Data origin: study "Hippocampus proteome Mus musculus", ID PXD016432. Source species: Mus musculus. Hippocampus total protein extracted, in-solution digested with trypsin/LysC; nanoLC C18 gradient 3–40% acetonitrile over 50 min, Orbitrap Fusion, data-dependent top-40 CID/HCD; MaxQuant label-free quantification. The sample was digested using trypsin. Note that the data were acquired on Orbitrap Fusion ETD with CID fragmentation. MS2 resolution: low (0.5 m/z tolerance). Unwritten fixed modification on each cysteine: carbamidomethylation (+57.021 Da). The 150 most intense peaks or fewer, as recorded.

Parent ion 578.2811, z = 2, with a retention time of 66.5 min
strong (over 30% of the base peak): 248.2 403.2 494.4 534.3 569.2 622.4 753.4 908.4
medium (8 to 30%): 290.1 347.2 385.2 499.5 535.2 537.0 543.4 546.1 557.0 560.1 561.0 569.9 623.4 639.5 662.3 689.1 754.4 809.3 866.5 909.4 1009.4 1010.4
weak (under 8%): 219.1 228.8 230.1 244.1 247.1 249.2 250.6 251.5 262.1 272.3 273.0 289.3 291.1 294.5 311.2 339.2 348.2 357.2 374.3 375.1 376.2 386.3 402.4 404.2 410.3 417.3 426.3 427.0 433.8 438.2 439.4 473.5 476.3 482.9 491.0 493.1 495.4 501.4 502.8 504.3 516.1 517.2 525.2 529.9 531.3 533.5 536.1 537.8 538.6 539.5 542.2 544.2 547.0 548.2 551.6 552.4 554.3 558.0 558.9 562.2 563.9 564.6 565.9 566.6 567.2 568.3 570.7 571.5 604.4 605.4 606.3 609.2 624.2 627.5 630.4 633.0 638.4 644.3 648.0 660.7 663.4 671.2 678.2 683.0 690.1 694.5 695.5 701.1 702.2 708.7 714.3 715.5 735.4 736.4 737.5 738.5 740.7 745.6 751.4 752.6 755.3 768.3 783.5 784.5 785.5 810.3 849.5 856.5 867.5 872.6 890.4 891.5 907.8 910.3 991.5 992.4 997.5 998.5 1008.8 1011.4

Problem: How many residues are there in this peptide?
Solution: 9 residues long.

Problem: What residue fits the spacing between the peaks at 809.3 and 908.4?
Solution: Gap of 99.1 observed, consistent with residue mass 99.1 for valine (V).

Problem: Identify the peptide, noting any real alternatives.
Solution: [+43.0058]-DMLMQFVTK
Probability correct: 0.90
Other possibilities: none close

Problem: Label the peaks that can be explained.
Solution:
y(2)	248.2
y(3)	347.2
y(4)	494.4
y(5)	622.4
y(6)	753.4
y(7)	866.5
y(8)	997.5
y(8)(2+)	499.5
b(2)	290.1
b(3)	403.2
b(4)	534.3
b(5)	662.3
b(6)	809.3
b(7)	908.4
b(8)	1009.4
y(5)-18	604.4
y(5)-17	605.4
y(6)-18	735.4
y(6)-17	736.4
b(3)-18	385.2
b(4)-18	516.1
b(7)-18	890.4
b(8)-18	991.5
a(2)	262.1
a(3)	375.1
parent-18(2+)	569.2
b(3)-18 iso1	386.3
b(3) iso1	404.2
y(4) iso1	495.4
b(4) iso1	535.2
y(5)-17 iso1	606.3
y(5) iso1	623.4
b(5) iso1	663.4
y(6)-17 iso1	737.5
y(6) iso1	754.4
b(6) iso1	810.3
y(7) iso1	867.5
b(7)-18 iso1	891.5
b(7) iso1	909.4
y(8) iso1	998.5
b(8) iso1	1010.4

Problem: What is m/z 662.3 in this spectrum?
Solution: m/z 662.3 represents b(5), namely the first 5 residues (DMLMQ), charge 1+.

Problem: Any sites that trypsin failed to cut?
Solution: Zero missed sites.